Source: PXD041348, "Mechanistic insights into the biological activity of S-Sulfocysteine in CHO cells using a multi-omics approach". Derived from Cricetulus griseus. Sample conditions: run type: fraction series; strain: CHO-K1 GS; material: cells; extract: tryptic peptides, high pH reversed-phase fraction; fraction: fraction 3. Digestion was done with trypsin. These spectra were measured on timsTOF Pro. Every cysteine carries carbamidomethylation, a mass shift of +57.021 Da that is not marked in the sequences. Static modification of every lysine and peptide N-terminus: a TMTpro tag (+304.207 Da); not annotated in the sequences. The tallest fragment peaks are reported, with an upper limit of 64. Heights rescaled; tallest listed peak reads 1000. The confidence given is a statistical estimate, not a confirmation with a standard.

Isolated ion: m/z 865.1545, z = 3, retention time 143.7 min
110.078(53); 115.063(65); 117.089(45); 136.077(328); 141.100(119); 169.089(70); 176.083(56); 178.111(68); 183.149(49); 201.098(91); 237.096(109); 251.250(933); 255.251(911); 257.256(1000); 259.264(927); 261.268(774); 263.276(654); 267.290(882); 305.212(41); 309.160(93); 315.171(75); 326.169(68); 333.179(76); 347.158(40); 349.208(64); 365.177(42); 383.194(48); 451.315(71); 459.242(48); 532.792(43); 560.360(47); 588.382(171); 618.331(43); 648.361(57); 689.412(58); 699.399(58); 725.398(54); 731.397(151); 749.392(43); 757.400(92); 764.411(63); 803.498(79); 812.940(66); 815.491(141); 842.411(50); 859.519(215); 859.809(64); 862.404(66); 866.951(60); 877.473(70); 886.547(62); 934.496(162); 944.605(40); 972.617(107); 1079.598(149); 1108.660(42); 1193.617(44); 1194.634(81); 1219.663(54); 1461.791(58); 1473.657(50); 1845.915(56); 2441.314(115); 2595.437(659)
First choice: CLGEIGPLDFSTIAVQHK (very likely, 90%)
PTMs: only the fixed ones | Elemental formula: C104[13C]14H191N25[15N]4O33S | Share of listed intensity explained: 7% | Measured neutral mass: 2592.442 Da
Matched peaks: 451.32 -> y_1, 588.38 -> y_2, 815.49 -> y_4, 886.55 -> y_5, 725.40 -> y_10 2+, 877.47 -> b_5, 934.50 -> b_6, 699.40 -> y_3-NH3, 305.21 -> tag ion